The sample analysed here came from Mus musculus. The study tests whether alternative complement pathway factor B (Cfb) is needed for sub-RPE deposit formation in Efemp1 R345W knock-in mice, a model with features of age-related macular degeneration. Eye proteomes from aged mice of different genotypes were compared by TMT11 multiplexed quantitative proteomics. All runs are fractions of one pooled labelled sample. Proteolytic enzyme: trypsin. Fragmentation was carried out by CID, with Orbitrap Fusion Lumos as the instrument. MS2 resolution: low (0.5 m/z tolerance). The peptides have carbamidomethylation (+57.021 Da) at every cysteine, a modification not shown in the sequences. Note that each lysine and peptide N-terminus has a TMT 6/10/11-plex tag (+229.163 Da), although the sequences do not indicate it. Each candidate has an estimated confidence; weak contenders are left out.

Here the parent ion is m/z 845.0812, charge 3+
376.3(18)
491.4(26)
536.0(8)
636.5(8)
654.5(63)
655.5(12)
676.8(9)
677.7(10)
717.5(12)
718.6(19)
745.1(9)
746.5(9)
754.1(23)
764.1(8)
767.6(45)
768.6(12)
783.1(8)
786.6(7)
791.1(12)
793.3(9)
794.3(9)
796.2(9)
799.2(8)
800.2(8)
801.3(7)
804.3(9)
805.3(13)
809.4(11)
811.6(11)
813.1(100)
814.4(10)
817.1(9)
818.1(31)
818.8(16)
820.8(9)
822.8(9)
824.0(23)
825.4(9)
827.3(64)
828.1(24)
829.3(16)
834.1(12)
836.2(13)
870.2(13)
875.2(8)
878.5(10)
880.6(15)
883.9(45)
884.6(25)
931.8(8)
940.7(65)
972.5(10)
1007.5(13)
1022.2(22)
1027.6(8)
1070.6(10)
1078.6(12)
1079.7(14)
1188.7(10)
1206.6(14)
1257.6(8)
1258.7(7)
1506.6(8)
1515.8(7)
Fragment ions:
m/z 376.3: y1
m/z 491.4: y2
m/z 636.5: y3-18
m/z 654.5: y3
m/z 655.5: y3 13C
m/z 718.6: b11(2+)
m/z 745.1: b12-18(2+)
m/z 754.1: b12(2+)
m/z 764.1: y11(2+)
m/z 767.6: y4
m/z 768.6: y4 13C
m/z 827.3: b13(2+)
m/z 875.2: b14-18(2+)
m/z 878.5: b6
m/z 880.6: y5
m/z 883.9: b14(2+)
m/z 940.7: b15(2+)
m/z 1007.5: b7
m/z 1022.2: b16(2+)
m/z 1027.6: y6
m/z 1070.6: b17-18(2+)
m/z 1078.6: b8
m/z 1079.7: b17(2+)
m/z 1206.6: b9
m/z 1506.6: b12
Candidate: GQYDGQEAQNDAM[Oxidation]ILYDK (confident)
Molecular formula: C103[13C]8H171N25[15N]2O38S | Intensity explained: 50% | Backbone bonds with an ion: 11 of 17 | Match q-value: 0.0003 | Organism: Mus musculus | Measured neutral mass: 2532.222 Da | Order taken from the database: G1-Q6, N10-D11